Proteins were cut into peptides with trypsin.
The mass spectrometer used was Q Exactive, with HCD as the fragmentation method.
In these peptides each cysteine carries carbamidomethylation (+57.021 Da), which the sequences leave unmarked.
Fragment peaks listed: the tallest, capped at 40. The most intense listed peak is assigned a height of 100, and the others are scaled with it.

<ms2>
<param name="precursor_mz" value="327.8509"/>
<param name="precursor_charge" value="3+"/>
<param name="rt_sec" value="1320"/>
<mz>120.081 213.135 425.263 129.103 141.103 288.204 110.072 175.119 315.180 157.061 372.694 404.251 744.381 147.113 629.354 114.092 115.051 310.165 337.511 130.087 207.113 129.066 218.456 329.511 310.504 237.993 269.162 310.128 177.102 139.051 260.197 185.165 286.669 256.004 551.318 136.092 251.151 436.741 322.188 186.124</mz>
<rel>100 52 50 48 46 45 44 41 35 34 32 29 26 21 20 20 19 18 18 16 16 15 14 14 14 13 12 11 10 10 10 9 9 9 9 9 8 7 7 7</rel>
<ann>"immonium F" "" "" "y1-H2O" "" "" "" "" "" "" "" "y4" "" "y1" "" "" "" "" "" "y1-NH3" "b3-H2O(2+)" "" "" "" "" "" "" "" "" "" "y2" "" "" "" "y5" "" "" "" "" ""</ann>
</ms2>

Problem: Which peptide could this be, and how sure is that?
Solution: K[GG]TSFGSLK (99%)